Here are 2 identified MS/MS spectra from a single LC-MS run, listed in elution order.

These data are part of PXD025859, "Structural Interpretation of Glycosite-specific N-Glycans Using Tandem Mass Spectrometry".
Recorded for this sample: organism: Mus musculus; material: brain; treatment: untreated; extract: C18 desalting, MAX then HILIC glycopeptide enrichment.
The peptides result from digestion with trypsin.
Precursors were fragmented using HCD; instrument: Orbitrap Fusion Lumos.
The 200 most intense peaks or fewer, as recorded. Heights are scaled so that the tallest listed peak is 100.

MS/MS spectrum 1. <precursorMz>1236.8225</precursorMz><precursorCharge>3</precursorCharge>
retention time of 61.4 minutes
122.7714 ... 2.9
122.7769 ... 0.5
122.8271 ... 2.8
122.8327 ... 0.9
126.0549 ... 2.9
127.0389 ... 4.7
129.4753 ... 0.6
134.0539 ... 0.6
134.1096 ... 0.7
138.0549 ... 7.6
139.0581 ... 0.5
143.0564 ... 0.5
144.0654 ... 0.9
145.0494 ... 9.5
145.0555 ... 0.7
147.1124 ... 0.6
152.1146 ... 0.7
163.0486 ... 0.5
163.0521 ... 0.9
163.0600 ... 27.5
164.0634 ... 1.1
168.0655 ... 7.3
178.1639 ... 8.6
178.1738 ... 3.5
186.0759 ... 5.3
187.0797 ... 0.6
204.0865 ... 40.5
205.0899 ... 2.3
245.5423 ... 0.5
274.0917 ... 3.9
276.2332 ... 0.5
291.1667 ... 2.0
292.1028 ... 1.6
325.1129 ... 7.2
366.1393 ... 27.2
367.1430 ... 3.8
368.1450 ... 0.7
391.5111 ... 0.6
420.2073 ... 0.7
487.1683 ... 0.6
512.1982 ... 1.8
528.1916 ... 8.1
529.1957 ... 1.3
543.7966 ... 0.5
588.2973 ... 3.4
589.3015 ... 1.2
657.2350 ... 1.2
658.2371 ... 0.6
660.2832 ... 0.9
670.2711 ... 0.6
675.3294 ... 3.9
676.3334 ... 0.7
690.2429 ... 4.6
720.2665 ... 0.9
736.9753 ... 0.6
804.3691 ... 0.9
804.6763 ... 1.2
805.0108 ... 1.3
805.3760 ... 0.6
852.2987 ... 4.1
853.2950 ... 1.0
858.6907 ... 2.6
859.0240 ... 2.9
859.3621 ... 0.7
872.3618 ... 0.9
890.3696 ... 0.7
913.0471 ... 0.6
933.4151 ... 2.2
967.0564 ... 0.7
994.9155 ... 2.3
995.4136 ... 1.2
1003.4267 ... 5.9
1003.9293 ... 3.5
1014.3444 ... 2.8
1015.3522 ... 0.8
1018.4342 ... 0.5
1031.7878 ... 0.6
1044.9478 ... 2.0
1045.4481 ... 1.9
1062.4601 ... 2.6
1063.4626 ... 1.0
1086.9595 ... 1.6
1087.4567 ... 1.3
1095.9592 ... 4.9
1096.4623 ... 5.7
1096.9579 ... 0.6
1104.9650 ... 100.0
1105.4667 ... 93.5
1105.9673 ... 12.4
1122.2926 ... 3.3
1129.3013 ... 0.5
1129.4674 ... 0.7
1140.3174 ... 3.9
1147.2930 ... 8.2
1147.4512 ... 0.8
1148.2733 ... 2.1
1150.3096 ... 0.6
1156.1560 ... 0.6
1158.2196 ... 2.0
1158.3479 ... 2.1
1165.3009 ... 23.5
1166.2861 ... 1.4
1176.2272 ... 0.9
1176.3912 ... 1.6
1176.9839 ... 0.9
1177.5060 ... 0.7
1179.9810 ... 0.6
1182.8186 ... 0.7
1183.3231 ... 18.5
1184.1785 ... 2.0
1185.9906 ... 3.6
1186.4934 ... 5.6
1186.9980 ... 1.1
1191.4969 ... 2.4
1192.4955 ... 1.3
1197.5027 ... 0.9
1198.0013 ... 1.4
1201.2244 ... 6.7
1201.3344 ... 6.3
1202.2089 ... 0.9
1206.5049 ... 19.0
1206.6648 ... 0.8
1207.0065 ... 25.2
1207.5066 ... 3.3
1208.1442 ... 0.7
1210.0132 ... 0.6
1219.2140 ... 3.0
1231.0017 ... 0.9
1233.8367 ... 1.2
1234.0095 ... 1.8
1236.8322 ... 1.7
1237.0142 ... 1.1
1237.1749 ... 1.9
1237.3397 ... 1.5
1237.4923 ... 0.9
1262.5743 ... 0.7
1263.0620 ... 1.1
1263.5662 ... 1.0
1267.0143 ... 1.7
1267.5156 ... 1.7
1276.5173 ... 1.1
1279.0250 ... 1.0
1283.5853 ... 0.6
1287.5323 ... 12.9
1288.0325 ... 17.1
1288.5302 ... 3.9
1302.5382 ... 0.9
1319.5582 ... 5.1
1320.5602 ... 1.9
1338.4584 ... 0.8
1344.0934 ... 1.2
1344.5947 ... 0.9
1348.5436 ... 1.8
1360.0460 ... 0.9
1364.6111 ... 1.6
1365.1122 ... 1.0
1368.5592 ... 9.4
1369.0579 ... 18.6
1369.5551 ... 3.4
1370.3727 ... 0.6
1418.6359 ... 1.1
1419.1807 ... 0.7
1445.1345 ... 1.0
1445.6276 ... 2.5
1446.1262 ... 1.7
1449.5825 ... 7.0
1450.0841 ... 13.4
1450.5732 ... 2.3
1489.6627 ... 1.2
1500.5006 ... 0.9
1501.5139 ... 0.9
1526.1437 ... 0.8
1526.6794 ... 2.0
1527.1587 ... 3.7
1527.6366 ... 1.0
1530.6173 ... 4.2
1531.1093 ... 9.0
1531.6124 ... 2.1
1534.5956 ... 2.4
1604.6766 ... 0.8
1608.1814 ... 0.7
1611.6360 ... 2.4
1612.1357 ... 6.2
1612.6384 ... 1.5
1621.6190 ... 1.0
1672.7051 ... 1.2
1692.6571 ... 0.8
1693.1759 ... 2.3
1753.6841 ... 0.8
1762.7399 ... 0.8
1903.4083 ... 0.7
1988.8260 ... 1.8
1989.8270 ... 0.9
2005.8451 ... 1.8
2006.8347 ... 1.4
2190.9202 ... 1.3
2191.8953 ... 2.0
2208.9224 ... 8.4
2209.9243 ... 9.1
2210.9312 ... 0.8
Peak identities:
1104.97 → Y1++
1105.47 → Y1++ iso1
204.09 → oxonium HexNAc
366.14 → oxonium HexHexNAc
1207.01 → Y2++ iso1
1206.50 → Y2++
1369.06 → Y4++ iso1
1288.03 → Y3++ iso1
1450.08 → Y5++ iso1
1287.53 → Y3++
1105.97 → Y1++ iso2
1368.56 → Y4++
2209.92 → Y1 iso1
2208.92 → Y1
528.19 → oxonium Hex2HexNAc
138.05 → oxonium HexNAc fragment
168.07 → oxonium HexNAc-2H2O
1449.58 → Y5++
1003.43 → Y0++
186.08 → oxonium HexNAc-H2O
1319.56 → y12
1288.53 → Y3++ iso2
675.33 → y7
367.14 → oxonium HexHexNAc iso1
1003.93 → Y0++ iso1
588.30 → y6
1369.56 → Y4++ iso2
1207.51 → Y2++ iso2
859.02 → Y3+++ iso1
858.69 → Y3+++
1062.46 → y10
1191.50 → y11
1450.57 → Y5++ iso2
205.09 → oxonium HexNAc iso1
933.42 → y9
291.17 → y3
1320.56 → y12 iso1
2005.85 → Y0
2006.83 → Y0 iso1
805.01 → Y2+++ iso1
529.20 → oxonium Hex2HexNAc iso1
1192.50 → y11 iso1
1489.66 → y14
804.68 → Y2+++
589.30 → y6 iso1
1418.64 → y13
1063.46 → y10 iso1
2210.93 → Y1 iso2
368.15 → oxonium HexHexNAc iso2
859.36 → Y3+++ iso2
676.33 → y7 iso1
187.08 → oxonium HexNAc-H2O iso1
139.06 → oxonium HexNAc fragment iso1
Likeliest peptide: ENGTDAVQEEEESPAEGSK carrying about 1703 Da of N-glycan of unsettled composition - probable

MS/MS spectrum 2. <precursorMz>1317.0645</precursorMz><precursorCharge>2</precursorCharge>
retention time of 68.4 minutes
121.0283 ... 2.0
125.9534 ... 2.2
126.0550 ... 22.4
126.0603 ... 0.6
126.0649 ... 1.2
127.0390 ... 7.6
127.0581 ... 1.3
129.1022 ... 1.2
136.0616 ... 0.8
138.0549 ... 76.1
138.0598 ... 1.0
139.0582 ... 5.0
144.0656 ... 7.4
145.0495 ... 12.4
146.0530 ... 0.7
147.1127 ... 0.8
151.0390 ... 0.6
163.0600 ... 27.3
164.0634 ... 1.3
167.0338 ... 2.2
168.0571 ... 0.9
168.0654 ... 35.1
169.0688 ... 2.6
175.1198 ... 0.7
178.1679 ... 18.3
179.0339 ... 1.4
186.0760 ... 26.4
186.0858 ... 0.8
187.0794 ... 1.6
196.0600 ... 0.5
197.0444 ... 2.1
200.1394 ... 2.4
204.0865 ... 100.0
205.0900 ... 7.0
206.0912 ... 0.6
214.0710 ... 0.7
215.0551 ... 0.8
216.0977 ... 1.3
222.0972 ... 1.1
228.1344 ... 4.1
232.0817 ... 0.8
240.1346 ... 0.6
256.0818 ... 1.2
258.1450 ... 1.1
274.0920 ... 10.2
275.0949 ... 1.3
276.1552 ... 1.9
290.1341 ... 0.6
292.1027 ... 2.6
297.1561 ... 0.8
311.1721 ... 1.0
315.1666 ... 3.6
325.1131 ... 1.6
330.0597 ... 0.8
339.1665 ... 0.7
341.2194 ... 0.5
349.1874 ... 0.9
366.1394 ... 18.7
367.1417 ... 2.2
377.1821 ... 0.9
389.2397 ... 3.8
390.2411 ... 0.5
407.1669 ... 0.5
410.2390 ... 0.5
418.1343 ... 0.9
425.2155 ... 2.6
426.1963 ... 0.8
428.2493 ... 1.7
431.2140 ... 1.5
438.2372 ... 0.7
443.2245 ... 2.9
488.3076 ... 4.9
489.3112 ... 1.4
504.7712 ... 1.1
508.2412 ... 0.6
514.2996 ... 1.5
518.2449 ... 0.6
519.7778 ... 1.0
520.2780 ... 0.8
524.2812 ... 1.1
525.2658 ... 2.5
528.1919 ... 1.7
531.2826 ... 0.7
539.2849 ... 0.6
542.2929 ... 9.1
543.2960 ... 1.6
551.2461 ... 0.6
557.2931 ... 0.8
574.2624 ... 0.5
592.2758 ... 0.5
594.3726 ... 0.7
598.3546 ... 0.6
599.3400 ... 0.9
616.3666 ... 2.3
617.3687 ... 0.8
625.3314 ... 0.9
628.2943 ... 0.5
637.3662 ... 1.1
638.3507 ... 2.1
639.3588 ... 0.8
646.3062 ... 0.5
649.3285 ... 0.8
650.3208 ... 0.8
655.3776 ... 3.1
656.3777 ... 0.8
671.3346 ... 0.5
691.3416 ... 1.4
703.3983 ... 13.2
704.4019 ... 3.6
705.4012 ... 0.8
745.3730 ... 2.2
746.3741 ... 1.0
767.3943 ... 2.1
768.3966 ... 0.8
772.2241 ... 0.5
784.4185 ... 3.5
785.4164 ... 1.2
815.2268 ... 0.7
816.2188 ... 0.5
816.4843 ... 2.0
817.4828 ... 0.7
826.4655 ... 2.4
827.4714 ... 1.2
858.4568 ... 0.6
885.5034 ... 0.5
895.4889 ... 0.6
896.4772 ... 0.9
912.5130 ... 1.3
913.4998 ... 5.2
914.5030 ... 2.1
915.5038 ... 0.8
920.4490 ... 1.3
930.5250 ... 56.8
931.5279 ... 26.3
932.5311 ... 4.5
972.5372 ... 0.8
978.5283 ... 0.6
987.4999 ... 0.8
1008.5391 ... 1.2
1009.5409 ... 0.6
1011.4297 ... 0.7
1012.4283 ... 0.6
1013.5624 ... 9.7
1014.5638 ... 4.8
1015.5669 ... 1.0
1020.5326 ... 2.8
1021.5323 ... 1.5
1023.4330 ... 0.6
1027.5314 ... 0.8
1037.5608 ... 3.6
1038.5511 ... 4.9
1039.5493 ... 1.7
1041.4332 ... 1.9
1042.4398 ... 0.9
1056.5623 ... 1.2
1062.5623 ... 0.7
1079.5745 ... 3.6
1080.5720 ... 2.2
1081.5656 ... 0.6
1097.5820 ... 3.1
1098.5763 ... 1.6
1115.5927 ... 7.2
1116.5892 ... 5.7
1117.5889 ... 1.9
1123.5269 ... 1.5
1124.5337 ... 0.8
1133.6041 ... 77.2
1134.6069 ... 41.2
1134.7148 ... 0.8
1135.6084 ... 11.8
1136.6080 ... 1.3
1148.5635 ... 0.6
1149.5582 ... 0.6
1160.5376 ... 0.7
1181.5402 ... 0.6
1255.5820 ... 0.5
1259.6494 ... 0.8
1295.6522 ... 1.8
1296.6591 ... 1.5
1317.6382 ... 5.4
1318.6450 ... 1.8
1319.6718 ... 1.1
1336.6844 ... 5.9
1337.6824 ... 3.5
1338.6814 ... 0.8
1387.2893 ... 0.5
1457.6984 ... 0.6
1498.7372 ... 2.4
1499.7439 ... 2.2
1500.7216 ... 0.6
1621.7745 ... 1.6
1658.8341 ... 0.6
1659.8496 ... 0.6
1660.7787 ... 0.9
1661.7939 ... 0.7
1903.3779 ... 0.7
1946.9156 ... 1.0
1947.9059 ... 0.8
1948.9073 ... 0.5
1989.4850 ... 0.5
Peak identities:
204.09 → oxonium HexNAc
1133.60 → Y1
138.05 → oxonium HexNAc fragment
930.53 → Y0
1134.61 → Y1 iso1
168.07 → oxonium HexNAc-2H2O
186.08 → oxonium HexNAc-H2O
931.53 → Y0 iso1
366.14 → oxonium HexHexNAc
703.40 → y6
1135.61 → Y1 iso2
542.29 → b5
144.07 → oxonium HexNAc fragment
205.09 → oxonium HexNAc iso1
1336.68 → Y2
139.06 → oxonium HexNAc fragment iso1
488.31 → y4
932.53 → Y0 iso2
228.13 → b2
389.24 → y3
704.40 → y6 iso1
315.17 → b3
784.42 → b7
1337.68 → Y2 iso1
655.38 → b6
443.22 → b4
425.22 → b4-H2O
169.07 → oxonium HexNAc-2H2O iso1
525.27 → b5-NH3
1498.74 → Y3
200.14 → a2
616.37 → y5
1499.74 → Y3 iso1
367.14 → oxonium HexHexNAc iso1
638.35 → b6-NH3
767.39 → b7-NH3
816.48 → y7
276.16 → y2
428.25 → ISQV internal
528.19 → oxonium Hex2HexNAc
187.08 → oxonium HexNAc-H2O iso1
543.30 → b5 iso1
514.30 → a5
489.31 → y4 iso1
216.10 → SQ internal
1136.61 → Y1 iso3
785.42 → b7 iso1
129.10 → y1-H2O
637.37 → b6-H2O
258.15 → y2-H2O
524.28 → b5-H2O
1338.68 → Y2 iso2
656.38 → b6 iso1
705.40 → y6 iso2
768.40 → b7-NH3 iso1
639.36 → b6-NH3 iso1
617.37 → y5 iso1
817.48 → y7 iso1
206.09 → oxonium HexNAc iso2
390.24 → y3 iso1
341.22 → QVL internal
Likeliest peptide: NISQVLEK, glycosylated (about 1703 Da of glycan, composition uncertain) - probable